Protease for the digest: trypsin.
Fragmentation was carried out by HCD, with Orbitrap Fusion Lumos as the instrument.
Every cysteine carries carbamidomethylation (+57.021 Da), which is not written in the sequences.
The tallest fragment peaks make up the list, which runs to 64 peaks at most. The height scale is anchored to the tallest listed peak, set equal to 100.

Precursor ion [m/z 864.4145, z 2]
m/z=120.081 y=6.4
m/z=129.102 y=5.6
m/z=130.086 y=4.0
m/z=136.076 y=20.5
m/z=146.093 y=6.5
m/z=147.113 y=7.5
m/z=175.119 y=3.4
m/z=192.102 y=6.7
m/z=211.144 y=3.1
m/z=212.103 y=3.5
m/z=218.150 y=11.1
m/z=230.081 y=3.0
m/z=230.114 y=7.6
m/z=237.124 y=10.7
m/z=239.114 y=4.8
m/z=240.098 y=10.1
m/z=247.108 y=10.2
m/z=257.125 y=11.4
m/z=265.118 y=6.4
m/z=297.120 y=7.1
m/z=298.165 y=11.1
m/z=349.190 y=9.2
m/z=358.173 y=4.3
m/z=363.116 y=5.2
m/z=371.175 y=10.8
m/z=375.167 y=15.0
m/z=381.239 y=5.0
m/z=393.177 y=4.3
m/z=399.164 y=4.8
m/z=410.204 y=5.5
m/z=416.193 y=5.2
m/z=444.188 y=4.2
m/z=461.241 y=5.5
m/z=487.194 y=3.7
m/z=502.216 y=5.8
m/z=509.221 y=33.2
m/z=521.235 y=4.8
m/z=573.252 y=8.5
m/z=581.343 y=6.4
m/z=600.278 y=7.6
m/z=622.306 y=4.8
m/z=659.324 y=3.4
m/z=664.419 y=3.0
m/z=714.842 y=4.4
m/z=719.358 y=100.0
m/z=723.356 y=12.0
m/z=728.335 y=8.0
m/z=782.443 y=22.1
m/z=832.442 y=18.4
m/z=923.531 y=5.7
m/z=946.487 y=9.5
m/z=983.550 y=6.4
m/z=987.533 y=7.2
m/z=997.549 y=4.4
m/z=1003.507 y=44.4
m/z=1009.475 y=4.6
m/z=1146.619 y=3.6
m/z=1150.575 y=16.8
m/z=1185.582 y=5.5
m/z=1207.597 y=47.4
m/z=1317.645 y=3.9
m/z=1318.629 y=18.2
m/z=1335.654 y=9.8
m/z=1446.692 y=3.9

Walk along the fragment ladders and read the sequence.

The precursor ion at m/z 864.4145 carries charge 2+, so its neutral mass is 1726.814 Da.

Take water plus a proton (19.018) as the start and read the y series from the C-terminus:
y1 147.113: +128.095 = K
y2 218.150: +71.037 = A
y3 349.190: +131.040 = M
y4 509.221: +160.031 = C(+57.02)
y5 622.306: +113.085 = L/I
y6 719.358: +97.052 = P
y7 832.442: +113.084 = L/I
y8 946.487: +114.045 = N
y9 1003.507: +57.020 = G
y10 1150.575: +147.068 = F
y11 1207.597: +57.022 = G
y12 1335.654: +128.057 = Q
Taking the last y ion from MH+ leaves 392.17 = an unassigned stretch

Reading the b ions from the N-terminus, with a proton (1.007) as the start:
b2 265.118: +264.111 = tentatively T + Y, order unknown
b3 393.177: +128.059 = Q
b4 521.235: +128.058 = Q
b(n) 1009.475: +488.240 = an unassigned stretch

Together the steps give (264.111 Da)QQGFGNLPLCMAK, with each open stretch written as its mass. L stands for leucine or isoleucine, which have the same mass.

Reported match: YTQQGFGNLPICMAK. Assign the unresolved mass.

YT accounts for the 264.111 gap (calc. 264.111).
Total: 1726.817 Da calculated, 1726.814 Da from the precursor.

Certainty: 99%
Peak annotations: 120.081 [Imm-F] | 129.102 [y(1)-18] | 130.086 [y(1)-17] | 136.076 [Imm-Y] | 147.113 [y(1)] | 211.144 [internal LP] | 212.103 [internal TQ-18] | 218.150 [y(2)] | 230.114 [internal TQ] | 237.124 [a(2)] | 247.108 [b(2)-18] | 257.125 [internal QQ] | 265.118 [b(2)] | 349.190 [y(3)] | 358.173 [internal TQQ] | 363.116 [internal CMA] | 371.175 [internal PIC] | 375.167 [b(3)-18] | 393.177 [b(3)] | 502.216 [internal PICM] | 509.221 [y(4)] | 521.235 [b(4)] | 573.252 [internal PICMA] | 622.306 [y(5)] | 719.358 [y(6)] | 832.442 [y(7)] | 946.487 [y(8)] | 1003.507 [y(9)] | 1009.475 [b(9)] | 1150.575 [y(10)] | 1207.597 [y(11)] | 1318.629 [y(12)-17] | 1335.654 [y(12)] | 1446.692 [y(13)-17]